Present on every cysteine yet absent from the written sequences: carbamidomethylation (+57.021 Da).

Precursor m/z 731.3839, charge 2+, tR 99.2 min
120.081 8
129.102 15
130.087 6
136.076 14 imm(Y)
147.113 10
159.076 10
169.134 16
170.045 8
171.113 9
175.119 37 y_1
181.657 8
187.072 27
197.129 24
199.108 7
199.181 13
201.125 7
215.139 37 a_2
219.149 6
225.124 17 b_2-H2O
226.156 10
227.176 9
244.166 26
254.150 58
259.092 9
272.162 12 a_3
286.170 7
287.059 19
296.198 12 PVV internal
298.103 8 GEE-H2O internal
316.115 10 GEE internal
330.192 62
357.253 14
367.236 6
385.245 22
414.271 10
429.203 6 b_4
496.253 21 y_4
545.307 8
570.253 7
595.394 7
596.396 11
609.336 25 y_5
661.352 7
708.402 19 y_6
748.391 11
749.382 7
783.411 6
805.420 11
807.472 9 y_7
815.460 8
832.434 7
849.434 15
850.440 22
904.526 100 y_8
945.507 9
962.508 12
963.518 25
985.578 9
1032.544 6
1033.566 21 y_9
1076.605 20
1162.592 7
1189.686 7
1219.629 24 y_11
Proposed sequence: ELGEEPVVLGTYR
Posterior probability: 99%
Modifications: none; Formula: C65H104N16O22; Monoisotopic mass: 1460.7511 Da; Precursor error: +1.5 ppm; Matched intensity: 36%; Backbone bonds with an ion: 8 of 12; Source protein: Isoleucine--tRNA ligase (ileS, P9WFV3); Location: 281-293; Species: Mycobacterium tuberculosis; Measured neutral mass: 1460.753 Da; Stretches of unproven order: E1-L2, G3-E4, G10-Y12

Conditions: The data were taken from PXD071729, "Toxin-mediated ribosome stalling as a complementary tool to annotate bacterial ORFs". Biological source: Mycobacterium tuberculosis H37Rv. Protease for the digest: trypsin. Instrument | Orbitrap Eclipse.